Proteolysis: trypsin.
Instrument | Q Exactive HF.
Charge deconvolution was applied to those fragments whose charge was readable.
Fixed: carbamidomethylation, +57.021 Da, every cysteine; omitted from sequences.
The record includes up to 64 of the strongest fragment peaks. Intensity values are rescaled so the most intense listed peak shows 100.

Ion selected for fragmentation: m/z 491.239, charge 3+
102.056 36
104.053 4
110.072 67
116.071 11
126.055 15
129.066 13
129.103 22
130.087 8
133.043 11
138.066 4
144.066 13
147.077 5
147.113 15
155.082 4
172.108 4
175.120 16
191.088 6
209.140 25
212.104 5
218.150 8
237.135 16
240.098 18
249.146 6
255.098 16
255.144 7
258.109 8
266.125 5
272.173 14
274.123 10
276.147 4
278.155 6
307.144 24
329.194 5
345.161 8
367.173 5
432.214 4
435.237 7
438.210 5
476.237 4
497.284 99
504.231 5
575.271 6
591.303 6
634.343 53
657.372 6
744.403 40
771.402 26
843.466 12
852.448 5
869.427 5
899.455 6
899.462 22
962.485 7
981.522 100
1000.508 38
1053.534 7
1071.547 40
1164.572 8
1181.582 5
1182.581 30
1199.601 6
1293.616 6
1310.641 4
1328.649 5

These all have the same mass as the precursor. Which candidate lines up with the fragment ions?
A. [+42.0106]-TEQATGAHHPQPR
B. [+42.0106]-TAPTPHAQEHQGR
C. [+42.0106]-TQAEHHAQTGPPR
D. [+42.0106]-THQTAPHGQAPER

A fits best.

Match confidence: confident
Fragment assignments: 497.284: y(4), 110.072: imm(H), 634.343: y(5), 1071.547: y(10), 1000.508: y(9), 102.056: imm(E), 1182.581: y(11)-NH3, 771.402: y(6), 899.462: y(8), 240.098: internal EQ-H2O, 175.120: y(1), 255.098: b(2)-H2O, 272.173: y(2), 144.066: b(1), 129.066: internal GA, 116.071: a(1), 258.109: internal EQ, 1053.534: y(10)-H2O, 255.144: y(2)-NH3, 1199.601: y(11), 249.146: y(4) 2+, 591.303: y(11)-H2O 2+, 367.173: internal TGAH, 266.125: internal GAH, 1328.649: y(12), 1310.641: y(12)-H2O